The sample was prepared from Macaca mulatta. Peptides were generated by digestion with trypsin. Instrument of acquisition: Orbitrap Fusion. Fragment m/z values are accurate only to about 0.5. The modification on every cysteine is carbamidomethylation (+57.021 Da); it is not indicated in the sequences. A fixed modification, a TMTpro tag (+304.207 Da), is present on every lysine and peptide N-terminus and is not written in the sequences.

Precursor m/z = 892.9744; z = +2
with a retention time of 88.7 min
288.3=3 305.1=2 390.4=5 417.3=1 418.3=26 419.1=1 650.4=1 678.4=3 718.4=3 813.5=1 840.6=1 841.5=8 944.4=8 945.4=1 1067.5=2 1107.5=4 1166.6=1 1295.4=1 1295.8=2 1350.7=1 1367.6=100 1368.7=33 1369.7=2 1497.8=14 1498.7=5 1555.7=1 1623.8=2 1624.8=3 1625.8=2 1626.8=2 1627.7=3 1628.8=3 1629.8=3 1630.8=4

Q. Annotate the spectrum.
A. 288.3 [y_2], 390.4 [a_1], 418.3 [b_1], 419.1 [b_1 iso1], 678.4 [b_3], 718.4 [y_6], 813.5 [a_4], 841.5 [b_4], 944.4 [y_8], 945.4 [y_8 iso1], 1067.5 [b_6], 1107.5 [y_9], 1166.6 [b_7], 1295.8 [b_8], 1367.6 [y_11], 1368.7 [y_11 iso1], 1497.8 [b_10], 1498.7 [b_10 iso1]

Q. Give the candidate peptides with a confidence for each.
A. IPYYPEVESDLR
Match confidence: almost certain, 99%
Close rivals: none in contention

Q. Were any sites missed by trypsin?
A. Zero.

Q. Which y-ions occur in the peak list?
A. y2, y6, y8, y9 and y11.

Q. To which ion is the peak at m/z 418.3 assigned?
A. The peak at m/z 418.3 is assigned to b_1, which represents the first residue (I), charge 1+.